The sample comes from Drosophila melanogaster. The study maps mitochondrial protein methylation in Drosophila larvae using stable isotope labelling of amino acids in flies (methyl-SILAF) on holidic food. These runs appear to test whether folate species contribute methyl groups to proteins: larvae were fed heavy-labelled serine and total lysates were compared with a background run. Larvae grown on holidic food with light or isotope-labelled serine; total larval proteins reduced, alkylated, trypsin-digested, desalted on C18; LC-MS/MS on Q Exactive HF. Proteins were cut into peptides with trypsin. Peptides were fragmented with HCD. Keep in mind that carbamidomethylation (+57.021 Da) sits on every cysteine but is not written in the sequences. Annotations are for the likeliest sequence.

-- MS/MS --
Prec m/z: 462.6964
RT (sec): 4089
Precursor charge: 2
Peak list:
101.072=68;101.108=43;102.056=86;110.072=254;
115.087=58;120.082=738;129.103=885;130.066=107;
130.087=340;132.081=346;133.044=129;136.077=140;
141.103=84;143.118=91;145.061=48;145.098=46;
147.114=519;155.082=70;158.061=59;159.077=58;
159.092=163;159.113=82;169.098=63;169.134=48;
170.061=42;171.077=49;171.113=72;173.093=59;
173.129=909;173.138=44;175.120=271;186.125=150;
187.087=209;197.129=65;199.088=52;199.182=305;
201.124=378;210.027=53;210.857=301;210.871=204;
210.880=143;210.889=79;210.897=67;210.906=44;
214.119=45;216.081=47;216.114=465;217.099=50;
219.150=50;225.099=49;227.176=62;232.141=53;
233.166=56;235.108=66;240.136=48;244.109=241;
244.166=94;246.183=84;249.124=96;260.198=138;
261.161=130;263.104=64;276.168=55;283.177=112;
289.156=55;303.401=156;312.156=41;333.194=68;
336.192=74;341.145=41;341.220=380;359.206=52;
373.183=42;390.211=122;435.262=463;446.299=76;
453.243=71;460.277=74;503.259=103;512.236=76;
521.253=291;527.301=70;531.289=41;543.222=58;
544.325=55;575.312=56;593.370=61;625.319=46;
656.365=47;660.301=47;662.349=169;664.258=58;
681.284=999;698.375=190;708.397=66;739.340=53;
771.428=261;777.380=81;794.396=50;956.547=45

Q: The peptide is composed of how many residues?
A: 7 residues in total.

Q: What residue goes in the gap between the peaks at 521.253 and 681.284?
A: Gap of 160.031 observed, consistent with residue mass 160.031 for cysteine (C) with carbamidomethylation.

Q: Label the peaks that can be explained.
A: y1 175.120; y2 276.168; y3 390.211; y4 521.253; y5 681.284; y5²⁺ 341.145; b2 244.109; y3-NH3 373.183; y5-NH3 664.258; a2 216.114; imm. C(cam) 133.044; imm. W 159.092

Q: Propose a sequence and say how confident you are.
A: GWCMNTR
Confidence: near certain

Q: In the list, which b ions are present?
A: b2.

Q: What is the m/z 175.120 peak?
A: m/z: 175.120 | Ion: y1 | Description: the last residue (R), charge 1+

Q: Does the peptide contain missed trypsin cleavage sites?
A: Zero missed sites.

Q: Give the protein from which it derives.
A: Acylphosphatase-2 (Acyp2, Q9VF36), residues 41 to 47.